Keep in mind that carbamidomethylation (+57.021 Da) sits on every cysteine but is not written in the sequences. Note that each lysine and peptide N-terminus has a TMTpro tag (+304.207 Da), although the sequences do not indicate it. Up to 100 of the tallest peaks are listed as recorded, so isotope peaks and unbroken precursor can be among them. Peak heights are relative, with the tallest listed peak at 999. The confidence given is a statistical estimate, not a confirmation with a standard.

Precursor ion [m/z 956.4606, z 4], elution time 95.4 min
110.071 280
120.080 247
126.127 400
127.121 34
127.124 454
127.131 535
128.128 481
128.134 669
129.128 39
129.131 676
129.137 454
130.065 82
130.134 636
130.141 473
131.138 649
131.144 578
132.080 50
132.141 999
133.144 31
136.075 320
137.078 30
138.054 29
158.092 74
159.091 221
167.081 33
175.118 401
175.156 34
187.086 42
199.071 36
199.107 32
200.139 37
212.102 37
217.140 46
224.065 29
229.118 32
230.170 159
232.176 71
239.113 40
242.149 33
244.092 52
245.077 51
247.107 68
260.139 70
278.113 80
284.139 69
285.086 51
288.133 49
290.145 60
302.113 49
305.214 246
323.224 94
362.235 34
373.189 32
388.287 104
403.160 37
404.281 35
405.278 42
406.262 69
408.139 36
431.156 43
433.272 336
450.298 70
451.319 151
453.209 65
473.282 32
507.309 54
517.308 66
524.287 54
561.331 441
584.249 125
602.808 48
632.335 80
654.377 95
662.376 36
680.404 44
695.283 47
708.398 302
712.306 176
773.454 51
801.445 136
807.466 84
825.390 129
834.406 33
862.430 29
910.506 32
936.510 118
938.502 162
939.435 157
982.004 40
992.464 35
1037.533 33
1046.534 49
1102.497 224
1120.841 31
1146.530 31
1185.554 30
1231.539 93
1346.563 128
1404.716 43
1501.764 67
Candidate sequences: {"QQFVEYDKNSDGAVTWDEYNIQMYDR": 0.99}
Calculated monoisotopic mass: 3821.8128 Da; Protein: Reticulocalbin-2 (Rcn2, Q8BP92); Species: Mus musculus; Observed mass: 3821.813 Da
Marked peaks: 120.080 [F immonium], 126.127 [tag reporter], 127.121 [tag reporter], 127.124 [tag reporter], 127.131 [tag reporter], 128.128 [tag reporter], 128.134 [tag reporter], 129.128 [tag reporter], 129.131 [tag reporter], 129.137 [tag reporter], 130.134 [tag reporter], 130.141 [tag reporter], 131.138 [tag reporter], 131.144 [tag reporter], 132.141 [tag reporter], 133.144 [tag reporter], 136.075 [Y immonium], 137.078 [Y immonium isotope], 158.092 [y1-NH3], 159.091 [W immonium], 175.118 [y1], 229.118 [internal-VE], 242.149 [internal-IQ], 244.092 [internal-DGA], 245.077 [internal-DE], 260.139 [internal-TW-CO], 278.113 [internal-YN], 288.133 [internal-TW], 290.145 [y2], 302.113 [internal-WD], 305.214 [tag ion], 373.189 [internal-IQM], 403.160 [internal-TWD], 405.278 [a1], 408.139 [internal-EYD], 431.156 [internal-WDE], 433.272 [b1], 453.209 [y3], 561.331 [b2], 584.249 [y4], 662.376 [internal-DKN], 680.404 [a3], 695.283 [y5-NH3], 708.398 [b3], 712.306 [y5], 807.466 [b4], 825.390 [y6], 936.510 [b5], 939.435 [y7], 982.004 [b11 2+], 1102.497 [y8], 1231.539 [y9], 1346.563 [y10]

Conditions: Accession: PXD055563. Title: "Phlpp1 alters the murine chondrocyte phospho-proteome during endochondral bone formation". Species sampled: Mus musculus. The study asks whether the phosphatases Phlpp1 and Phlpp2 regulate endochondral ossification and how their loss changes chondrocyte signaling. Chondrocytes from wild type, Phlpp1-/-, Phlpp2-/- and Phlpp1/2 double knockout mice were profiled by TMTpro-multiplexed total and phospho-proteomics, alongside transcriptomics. The sample: material: chondrocytes; extract: total protein (unenriched); fraction: 09. Digested with trypsin. The peptides were measured on Orbitrap Fusion Lumos.